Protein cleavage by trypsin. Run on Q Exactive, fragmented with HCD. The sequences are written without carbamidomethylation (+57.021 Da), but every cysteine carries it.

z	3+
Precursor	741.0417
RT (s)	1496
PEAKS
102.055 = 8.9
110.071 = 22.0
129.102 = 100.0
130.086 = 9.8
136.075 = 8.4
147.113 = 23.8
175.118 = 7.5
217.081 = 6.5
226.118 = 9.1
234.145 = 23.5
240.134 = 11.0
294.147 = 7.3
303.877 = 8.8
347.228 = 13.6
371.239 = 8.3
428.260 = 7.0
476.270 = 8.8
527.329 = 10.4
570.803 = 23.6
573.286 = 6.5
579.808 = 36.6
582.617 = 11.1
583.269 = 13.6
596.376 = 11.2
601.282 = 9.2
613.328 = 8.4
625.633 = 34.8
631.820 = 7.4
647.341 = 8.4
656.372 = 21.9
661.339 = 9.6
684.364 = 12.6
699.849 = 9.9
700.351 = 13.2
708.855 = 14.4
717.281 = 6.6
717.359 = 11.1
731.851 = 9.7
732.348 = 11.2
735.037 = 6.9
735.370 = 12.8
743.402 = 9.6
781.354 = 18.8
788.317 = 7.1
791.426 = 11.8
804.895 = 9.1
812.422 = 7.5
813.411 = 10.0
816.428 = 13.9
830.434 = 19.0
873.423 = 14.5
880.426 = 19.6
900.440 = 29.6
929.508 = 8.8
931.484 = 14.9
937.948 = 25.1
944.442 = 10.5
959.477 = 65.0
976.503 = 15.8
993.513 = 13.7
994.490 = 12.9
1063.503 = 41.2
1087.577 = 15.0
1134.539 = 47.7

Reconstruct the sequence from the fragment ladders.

The neutral mass calculated from the precursor m/z 741.0417 and charge 3+ is 2220.103 Da.

y series (read from the C-terminus; start 19.018, water plus a proton):
y1 147.113: +128.095 = K
y2 234.145: +87.032 = S
y3 347.228: +113.083 = L/I
y4 476.270: +129.042 = E
y5 613.328: +137.058 = H
y6 684.364: +71.036 = A
y7 813.411: +129.047 = E
y8 900.440: +87.029 = S
y9 1063.503: +163.063 = Y
y10 1134.539: +71.036 = A
Step from the final y ion to the whole peptide (MH+): 1086.57 = unidentified residues

Take a proton (1.007) as the start and read the b series from the N-terminus:
b? 428.260: +427.253 = unidentified residues
b? 527.329: +99.069 = V
b? 656.372: +129.043 = E
b? 743.402: +87.030 = S
b? 830.434: +87.032 = S
b? 959.477: +129.043 = E
b? 1087.577: +128.100 = K

So far the sequence reads [gap 427.253]VESSEKAYSEAHELSK, with masses in place of the unread parts. L = Leu or Ile.

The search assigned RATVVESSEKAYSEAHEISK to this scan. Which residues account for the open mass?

Gap 427.253 -> RATV (427.254)
The whole peptide comes to 2220.102 Da, against 2220.103 measured.

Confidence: high, 99%
Matched peaks: 147.113 y1+ +K, 234.145 y2+ +S, 347.228 y3+ +I, 476.270 y4+ +E, 613.328 y5+ +H, 684.364 y6+ +A, 813.411 y7+ +E, 900.440 y8+ +S, 1063.503 y9+ +Y, 1134.539 y10+ +A, 631.820 y11++ +K, 428.260 b4+, 527.329 b5+ +V, 656.372 b6+ +E, 743.402 b7+ +S, 830.434 b8+ +S, 959.477 b9+ +E, 1087.577 b10+ +K, 579.808 b11++ +A, 661.339 b12++ +Y, 804.895 b15++ +SEA, 873.423 b16++ +H, 937.948 b17++ +E, 994.490 b18++ +I, 129.102 y1-H2O+, 130.086 y1-NH3+, 812.422 b8-H2O+, 570.803 b11-H2O++, 931.484 a9+, 735.037 parent-H2O+++, 735.370 parent-NH3+++, 217.081 ES internal, 102.055 immonium E, 110.071 immonium H, 136.075 immonium Y